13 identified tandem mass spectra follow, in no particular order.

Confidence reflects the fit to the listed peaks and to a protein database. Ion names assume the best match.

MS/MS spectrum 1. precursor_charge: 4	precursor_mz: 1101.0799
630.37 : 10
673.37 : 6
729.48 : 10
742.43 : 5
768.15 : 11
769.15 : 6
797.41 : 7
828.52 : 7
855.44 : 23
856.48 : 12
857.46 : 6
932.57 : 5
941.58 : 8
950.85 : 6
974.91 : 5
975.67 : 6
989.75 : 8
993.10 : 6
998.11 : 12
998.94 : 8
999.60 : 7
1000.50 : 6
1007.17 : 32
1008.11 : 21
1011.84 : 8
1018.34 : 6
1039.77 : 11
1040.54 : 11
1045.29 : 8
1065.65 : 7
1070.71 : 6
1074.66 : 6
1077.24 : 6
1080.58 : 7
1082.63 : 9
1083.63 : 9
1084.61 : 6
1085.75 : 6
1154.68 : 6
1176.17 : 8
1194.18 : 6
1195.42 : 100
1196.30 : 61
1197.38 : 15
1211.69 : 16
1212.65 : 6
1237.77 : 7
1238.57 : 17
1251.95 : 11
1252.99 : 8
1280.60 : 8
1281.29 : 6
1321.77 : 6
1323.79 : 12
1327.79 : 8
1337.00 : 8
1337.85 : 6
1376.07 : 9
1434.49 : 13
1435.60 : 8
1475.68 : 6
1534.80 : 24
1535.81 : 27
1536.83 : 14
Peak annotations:
y21++	1195.42
b19++	1007.17
y13 isotope	1535.81
y13	1534.80
y10	1211.69
b27++	1434.49
y22++	1251.95
y13++	768.15
y18++	1039.77
y38+++	1376.07
y24-H2O++	1327.79
y35+++	1280.60
y24++	1337.00
y9-H2O	1080.58
Peptide candidates:
1. EM[Oxidation]ASQQGETM[Oxidation]SGPLHIGLIPTIGPYLLPLIIPMLHQTFPK [0.90]

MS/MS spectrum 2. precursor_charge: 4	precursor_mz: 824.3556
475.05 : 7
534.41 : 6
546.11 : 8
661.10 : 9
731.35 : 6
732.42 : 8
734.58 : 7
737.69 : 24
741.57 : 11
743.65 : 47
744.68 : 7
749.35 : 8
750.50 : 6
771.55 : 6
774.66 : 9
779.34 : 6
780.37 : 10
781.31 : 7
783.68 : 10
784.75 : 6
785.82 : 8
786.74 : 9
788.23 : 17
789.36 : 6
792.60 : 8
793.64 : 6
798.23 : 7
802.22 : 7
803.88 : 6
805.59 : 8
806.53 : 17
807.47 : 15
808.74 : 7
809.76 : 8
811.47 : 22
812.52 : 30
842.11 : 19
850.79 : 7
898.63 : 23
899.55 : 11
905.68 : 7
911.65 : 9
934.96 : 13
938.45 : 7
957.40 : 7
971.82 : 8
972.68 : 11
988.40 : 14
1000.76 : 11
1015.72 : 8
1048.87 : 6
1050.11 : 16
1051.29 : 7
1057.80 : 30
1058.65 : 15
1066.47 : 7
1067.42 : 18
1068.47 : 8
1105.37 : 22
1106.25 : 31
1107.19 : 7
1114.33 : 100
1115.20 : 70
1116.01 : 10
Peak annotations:
y20++	1114.33
y20+++	743.65
y16++	898.63
y15++	842.11
b9	1067.42
b6	661.10
y21+++	786.74
b9 isotope	1068.47
y18++	1015.72
b5	546.11
b4	475.05
b8	938.45
Peptide candidates:
1. AGWC[Carbamidomethyl]ADYNEPTSFLNTMLSDSSNNTAHYK [0.90]

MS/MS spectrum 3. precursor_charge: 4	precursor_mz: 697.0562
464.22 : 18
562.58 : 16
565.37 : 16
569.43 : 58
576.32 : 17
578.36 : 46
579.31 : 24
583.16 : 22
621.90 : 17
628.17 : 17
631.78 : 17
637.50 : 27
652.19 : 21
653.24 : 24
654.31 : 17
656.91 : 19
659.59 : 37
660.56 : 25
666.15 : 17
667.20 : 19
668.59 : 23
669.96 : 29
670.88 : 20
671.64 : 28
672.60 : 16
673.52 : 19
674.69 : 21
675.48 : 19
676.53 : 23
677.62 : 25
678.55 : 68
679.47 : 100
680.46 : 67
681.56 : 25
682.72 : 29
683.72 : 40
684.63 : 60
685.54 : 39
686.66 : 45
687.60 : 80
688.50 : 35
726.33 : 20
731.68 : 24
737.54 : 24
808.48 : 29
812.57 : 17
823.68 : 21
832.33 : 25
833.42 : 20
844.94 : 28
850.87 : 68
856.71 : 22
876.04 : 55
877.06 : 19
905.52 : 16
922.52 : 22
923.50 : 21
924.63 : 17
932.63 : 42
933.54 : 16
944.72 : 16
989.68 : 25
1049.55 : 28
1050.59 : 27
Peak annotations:
y6	679.47
b14++	876.04
y5	578.36
b15++	932.63
y7	808.48
b16++	989.68
y8	922.52
y4	464.22
b5	576.32
Peptide candidates:
1. SMDLEQEC[Carbamidomethyl]ETLREELNETNSETK [0.99]

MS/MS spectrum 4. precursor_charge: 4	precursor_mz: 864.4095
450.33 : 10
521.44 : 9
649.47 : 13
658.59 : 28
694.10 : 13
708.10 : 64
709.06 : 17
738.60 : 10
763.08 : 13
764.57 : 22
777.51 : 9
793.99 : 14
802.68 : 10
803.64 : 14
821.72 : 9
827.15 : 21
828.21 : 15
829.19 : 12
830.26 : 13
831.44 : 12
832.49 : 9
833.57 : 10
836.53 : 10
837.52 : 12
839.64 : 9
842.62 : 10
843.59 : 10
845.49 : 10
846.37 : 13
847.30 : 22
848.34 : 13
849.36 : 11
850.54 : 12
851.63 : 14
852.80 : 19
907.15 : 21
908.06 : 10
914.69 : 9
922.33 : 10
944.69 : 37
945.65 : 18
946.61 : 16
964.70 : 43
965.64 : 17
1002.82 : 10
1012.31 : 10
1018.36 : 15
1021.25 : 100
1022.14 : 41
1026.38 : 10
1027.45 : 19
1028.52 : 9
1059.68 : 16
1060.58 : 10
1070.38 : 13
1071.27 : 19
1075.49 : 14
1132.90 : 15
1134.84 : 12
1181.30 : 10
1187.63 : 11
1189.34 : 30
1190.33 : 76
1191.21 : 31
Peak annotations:
y17++	1021.25
b12++	708.10
y16++	964.70
y15++	907.15
y14++	827.15
y8	1027.45
b9	1059.68
y5	649.47
y19++	1134.84
b10	1187.63
y3	450.33
b7	833.57
b9 isotope	1060.58
y8 isotope	1028.52
y4	521.44
y6	777.51
Peptide candidates:
1. LM[Oxidation]NEVDDLLQQVLDC[Carbamidomethyl]QPAESLSYQQAFQR [0.99]

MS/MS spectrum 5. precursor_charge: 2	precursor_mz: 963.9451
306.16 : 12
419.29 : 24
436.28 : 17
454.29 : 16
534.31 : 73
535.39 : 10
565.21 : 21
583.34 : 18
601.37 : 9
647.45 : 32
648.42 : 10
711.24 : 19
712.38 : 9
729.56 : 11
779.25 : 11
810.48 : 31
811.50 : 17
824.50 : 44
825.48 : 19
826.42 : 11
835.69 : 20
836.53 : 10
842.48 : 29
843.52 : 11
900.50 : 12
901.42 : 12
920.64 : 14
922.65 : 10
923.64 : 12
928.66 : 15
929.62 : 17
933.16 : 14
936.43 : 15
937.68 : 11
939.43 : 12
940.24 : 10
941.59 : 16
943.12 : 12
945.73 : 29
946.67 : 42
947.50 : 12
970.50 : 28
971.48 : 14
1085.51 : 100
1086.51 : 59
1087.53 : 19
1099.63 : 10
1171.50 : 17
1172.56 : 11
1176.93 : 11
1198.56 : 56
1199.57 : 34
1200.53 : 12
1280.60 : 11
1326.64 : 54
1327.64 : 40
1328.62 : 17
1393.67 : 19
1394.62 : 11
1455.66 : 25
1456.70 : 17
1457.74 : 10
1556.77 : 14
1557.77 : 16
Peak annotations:
y8	1085.51
y4	534.31
y8 isotope	1086.51
y9	1198.56
y10	1326.64
b7-H2O	824.50
y10 isotope	1327.64
y9 isotope	1199.57
y5	647.45
y6	810.48
b7	842.48
y7	970.50
y11	1455.66
y3	419.29
y13++	835.69
b11	1393.67
b5-H2O	583.34
y6 isotope	811.50
y11 isotope	1456.70
b4-H2O	454.29
y12 isotope	1557.77
y12	1556.77
y7 isotope	971.48
b8-H2O	939.43
y2	306.16
b7 isotope	843.52
b11 isotope	1394.62
b10	1280.60
y5 isotope	648.42
y4 isotope	535.39
b5	601.37
Peptide candidates:
1. EQLTEQLDC[Carbamidomethyl]YLDLMR [0.99]

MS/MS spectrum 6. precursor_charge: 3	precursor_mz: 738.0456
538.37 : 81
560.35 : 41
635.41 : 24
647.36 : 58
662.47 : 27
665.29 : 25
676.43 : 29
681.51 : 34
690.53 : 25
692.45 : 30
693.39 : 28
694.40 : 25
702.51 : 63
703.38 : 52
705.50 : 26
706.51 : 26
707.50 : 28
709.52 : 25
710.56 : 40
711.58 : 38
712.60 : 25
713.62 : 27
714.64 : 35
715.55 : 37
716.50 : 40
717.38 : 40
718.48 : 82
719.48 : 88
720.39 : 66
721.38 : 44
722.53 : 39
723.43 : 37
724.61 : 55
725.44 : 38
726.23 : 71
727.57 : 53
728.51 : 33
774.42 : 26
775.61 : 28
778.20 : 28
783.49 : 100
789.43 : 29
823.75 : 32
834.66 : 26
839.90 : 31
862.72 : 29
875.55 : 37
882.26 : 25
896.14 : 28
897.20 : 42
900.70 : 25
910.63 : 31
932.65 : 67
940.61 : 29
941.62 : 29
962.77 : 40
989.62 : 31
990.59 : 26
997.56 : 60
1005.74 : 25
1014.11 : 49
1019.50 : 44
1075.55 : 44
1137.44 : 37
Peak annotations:
y13++	783.49
y9++	538.37
b6	647.36
b18++	1019.50
y9	1075.55
y15++	875.55
b10	1137.44
y14++	839.90
b14++ or b7-H2O	789.43
y5	635.41
Peptide candidates:
1. YDLAALC[Carbamidomethyl]QTTPELTSFLIR [0.90]

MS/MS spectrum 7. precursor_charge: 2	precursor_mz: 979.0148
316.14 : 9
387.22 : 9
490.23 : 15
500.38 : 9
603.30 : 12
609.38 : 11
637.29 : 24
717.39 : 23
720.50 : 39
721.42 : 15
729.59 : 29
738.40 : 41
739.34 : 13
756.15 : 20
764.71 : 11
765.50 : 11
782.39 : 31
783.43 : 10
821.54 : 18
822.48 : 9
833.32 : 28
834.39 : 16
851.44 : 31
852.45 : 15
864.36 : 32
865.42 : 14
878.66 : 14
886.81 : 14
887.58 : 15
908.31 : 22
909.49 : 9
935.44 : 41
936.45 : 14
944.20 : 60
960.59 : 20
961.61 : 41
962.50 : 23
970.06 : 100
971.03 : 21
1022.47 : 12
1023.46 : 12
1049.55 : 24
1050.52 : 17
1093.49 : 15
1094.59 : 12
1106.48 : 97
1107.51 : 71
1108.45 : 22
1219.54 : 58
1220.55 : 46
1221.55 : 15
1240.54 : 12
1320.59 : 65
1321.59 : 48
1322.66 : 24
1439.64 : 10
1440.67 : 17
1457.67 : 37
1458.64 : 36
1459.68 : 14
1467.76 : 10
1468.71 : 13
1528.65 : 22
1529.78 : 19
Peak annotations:
p-H2O++	970.06
y10	1106.48
y10 isotope	1107.51
y12	1320.59
y11	1219.54
y12 isotope	1321.59
y11 isotope	1220.55
b7	738.40
y8	935.44
y13	1457.67
y13 isotope	1458.64
y7	864.36
b8	851.44
y13++	729.59
b8-H2O	833.32
y9	1049.55
b6	637.29
y6	717.39
b9	908.31
y14	1528.65
y14 isotope	1529.78
y15++	821.54
y9 isotope	1050.52
y13-NH3	1440.67
b8-H2O isotope	834.39
b8 isotope	852.45
b11	1093.49
y4	490.23
y16++	886.81
y7 isotope	865.42
y8 isotope	936.45
b7 isotope	739.34
b11 isotope	1094.59
y5	603.30
b12	1240.54
b10	1022.47
a6	609.38
b14	1467.76
y13-H2O	1439.64
b9 isotope	909.49
b3	316.14
Peptide candidates:
1. AIMIAHTLGNAFNLSEVR [0.99]

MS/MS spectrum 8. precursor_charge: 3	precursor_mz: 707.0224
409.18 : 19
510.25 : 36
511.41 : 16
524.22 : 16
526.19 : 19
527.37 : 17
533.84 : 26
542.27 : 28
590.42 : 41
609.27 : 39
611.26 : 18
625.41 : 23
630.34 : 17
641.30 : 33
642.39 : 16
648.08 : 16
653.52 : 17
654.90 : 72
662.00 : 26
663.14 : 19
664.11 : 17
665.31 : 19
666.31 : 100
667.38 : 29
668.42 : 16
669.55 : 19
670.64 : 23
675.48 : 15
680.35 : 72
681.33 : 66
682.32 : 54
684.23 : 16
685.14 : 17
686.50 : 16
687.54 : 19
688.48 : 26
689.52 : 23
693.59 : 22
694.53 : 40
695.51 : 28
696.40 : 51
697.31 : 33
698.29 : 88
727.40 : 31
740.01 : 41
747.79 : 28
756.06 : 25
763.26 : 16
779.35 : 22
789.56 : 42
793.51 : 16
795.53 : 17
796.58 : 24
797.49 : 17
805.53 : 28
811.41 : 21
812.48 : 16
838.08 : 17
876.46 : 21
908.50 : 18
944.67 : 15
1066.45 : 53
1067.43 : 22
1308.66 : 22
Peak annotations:
y6	666.31
y11++	590.42
y5	609.27
y4	510.25
b14++	727.40
b16++	805.53
b13-H2O++	662.00
b15++	756.06
b16-H2O++	796.58
y7	779.35
y8	908.50
y4 isotope	511.41
b18++	944.67
Peptide candidates:
1. LAQMEVNPGGTLELGVDYGR [0.90]

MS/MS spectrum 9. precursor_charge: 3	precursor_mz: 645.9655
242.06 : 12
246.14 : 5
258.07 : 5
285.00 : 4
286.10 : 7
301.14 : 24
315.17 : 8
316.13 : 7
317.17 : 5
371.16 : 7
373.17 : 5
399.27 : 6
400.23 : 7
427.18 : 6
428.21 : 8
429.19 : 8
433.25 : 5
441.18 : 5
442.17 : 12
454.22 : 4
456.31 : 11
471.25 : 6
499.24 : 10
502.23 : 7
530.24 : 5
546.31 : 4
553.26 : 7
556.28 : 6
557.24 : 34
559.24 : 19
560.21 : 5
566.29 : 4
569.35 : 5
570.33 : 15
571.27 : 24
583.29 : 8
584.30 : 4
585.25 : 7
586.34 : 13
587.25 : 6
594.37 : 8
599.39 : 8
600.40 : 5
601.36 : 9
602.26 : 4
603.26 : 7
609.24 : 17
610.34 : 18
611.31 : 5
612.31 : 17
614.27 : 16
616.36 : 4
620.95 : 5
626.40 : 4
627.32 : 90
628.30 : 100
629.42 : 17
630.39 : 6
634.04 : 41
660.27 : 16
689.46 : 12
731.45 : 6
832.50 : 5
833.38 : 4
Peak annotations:
y5	559.24
b5-H2O	612.31
y6	660.27
b13++	689.46
y7	731.45
y5 isotope	560.21
b2	258.07
y8	832.50
y11++	546.31
Peptide candidates:
1. EKDEQQSSATTATGETPR [0.90]

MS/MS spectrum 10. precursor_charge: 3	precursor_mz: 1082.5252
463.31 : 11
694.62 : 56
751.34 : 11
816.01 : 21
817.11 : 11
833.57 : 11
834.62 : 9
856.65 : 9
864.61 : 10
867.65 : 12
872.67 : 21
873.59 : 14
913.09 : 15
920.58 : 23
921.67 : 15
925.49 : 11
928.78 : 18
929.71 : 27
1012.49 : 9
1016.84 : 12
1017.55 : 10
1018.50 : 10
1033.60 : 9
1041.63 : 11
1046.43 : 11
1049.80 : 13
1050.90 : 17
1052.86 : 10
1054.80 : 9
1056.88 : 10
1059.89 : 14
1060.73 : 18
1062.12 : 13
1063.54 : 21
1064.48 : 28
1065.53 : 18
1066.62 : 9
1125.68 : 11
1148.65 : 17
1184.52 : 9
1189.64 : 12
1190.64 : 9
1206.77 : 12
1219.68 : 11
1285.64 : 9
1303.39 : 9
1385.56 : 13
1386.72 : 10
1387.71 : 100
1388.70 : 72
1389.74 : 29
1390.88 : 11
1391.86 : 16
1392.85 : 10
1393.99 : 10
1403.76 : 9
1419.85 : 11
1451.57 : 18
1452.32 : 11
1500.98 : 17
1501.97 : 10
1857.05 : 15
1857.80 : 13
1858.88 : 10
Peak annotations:
y15++	929.71
y9	1148.65
b16++	913.09
b18++	1049.80
b13++	751.34
y8-NH3	1018.50
y8-H2O	1017.55
y20++	1184.52
y11-H2O	1403.76
Peptide candidates:
1. M[Oxidation]SQIHKHDIPANIADHC[Carbamidomethyl]LINPEQYKEK [0.90]

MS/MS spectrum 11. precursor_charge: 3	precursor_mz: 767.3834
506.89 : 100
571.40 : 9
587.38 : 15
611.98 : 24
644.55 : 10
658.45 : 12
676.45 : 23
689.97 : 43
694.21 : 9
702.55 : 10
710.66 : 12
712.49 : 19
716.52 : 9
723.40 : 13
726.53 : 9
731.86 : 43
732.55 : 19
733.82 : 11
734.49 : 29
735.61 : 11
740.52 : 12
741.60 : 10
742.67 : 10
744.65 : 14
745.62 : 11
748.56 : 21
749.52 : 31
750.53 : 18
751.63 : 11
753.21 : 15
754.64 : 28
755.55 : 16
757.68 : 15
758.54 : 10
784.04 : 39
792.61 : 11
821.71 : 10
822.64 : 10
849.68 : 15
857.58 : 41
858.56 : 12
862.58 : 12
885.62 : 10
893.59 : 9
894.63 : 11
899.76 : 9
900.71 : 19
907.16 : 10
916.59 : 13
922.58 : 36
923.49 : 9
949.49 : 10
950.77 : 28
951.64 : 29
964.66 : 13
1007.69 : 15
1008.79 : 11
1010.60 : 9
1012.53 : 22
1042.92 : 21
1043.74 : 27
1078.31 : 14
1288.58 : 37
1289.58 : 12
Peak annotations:
y8++	506.89
y14++	857.58
y13++	784.04
b12	1288.58
b7	734.49
y10++	611.98
y11++	676.45
y8	1012.53
b6	587.38
b14++	757.68
y16++	964.66
y5	658.45
y12++	740.52
b12 isotope	1289.58
b7 isotope	735.61
b9	949.49
y15++	907.16
y4	571.40
Peptide candidates:
1. GAMLDVFSQEPLPQESPLWR [0.99]

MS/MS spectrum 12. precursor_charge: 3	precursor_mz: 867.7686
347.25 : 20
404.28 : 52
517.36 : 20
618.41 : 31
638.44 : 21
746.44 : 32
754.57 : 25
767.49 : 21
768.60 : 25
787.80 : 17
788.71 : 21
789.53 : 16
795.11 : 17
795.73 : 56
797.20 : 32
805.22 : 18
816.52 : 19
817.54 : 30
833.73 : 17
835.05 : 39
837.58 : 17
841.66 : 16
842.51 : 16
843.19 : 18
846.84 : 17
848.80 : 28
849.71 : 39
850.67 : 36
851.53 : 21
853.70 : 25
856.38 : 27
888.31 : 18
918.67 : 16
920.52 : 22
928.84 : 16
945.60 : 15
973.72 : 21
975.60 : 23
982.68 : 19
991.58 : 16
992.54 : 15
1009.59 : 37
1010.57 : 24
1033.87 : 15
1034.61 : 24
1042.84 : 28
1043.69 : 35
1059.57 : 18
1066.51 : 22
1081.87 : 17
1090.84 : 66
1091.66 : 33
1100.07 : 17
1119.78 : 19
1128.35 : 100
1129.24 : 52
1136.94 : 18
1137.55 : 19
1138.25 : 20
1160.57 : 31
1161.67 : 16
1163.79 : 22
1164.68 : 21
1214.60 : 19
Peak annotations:
b21++	1128.35
b20-H2O++	1090.84
y4	404.28
b9	1009.59
y15++	797.20
y7	746.44
y6	618.41
y8	817.54
y16++	853.70
y14++	768.60
b9 isotope	1010.57
b22++ or b11	1163.79
b6	638.44
b7	767.49
y5	517.36
y3	347.25
y18++	982.68
b23++	1214.60
b9-H2O	991.58
b17++	928.84
Peptide candidates:
1. TVQPVLEELGPEYEEAAQTLGATR [0.99]

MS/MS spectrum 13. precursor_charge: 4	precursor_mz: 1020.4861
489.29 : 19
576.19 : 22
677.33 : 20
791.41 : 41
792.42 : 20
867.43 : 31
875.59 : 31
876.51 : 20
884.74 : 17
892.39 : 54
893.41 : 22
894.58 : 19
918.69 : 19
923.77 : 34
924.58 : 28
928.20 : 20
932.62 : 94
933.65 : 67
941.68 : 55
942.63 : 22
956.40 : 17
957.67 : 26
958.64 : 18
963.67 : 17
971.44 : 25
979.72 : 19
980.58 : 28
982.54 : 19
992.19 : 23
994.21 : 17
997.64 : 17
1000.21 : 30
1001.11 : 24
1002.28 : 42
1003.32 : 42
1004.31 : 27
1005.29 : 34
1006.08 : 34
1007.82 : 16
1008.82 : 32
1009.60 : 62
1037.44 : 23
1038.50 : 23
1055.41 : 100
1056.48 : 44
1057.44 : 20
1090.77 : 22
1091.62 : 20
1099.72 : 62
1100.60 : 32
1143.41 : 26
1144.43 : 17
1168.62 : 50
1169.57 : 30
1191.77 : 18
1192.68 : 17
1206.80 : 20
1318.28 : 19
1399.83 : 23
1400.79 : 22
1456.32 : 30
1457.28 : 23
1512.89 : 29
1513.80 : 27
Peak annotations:
y9	1055.41
b17-H2O++	932.62
y18++	1099.72
b17++	941.68
y8	892.39
y10	1168.62
y9 isotope	1056.48
y7	791.41
y10 isotope	1169.57
b25++	1456.32
b26++	1512.89
b24++	1399.83
y9-NH3	1038.50
y9-H2O	1037.44
y5	576.19
y8 isotope	893.41
y20++	1206.80
y7 isotope	792.42
y6	677.33
b23++	1318.28
y4	489.29
Peptide candidates:
1. GSIIANMLQEHDNPFTLYPYDTNYLIYTNTSDLNK [0.90]

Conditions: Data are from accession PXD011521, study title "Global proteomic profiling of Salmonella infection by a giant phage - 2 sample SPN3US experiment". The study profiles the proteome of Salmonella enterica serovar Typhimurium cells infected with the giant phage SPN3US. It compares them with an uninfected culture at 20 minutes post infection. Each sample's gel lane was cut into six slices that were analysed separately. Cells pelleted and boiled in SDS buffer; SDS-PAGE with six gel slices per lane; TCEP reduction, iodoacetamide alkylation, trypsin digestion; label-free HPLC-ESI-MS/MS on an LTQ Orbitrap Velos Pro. The enzyme used for digestion was trypsin. Tandem mass spectra were obtained on LTQ Orbitrap Velos. MS2 resolution: low (0.5 m/z tolerance).